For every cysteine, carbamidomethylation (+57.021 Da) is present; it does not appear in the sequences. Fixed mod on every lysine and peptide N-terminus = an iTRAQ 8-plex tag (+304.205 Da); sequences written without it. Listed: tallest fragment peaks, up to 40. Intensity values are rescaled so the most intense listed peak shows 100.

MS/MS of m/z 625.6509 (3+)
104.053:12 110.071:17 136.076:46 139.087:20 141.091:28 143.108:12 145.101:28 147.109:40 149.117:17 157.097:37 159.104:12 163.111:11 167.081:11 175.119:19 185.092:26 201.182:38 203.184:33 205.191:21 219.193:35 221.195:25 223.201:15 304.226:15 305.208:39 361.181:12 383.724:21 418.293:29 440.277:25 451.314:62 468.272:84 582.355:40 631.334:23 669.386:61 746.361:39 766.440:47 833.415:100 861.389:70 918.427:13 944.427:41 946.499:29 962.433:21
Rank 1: YYDDTFPSMK
Certainty: confident
Other candidates: none close
Precursor mass error: -3.9 ppm; Explained intensity: 55%; Protein's organism: Capra hircus; Residues the ladder does not order: none
Fragment assignments: 451.31: y1 +K, 582.36: y2 +M, 669.39: y3 +S, 766.44: y4 +P, 383.72: y4(2+), 468.27: b1 +Y, 631.33: b2 +Y, 746.36: b3 +D, 861.39: b4 +D, 962.43: b5 +T, 944.43: b5-H2O, 440.28: a1, 157.10: int. PS-CO, 167.08: int. PS-H2O, 185.09: int. PS, 104.05: immonium M, 136.08: immonium Y, 305.21: whole tag

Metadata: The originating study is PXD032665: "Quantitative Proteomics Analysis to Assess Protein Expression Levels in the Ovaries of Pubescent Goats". Species: Capra hircus. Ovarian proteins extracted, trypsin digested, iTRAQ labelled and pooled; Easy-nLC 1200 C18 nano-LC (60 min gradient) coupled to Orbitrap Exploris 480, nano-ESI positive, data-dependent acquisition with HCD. The sample: strain: Anhui white goat; material: ovary; itraq mix: prepubertal and pubertal ovaries. Digestion of the proteins employed trypsin.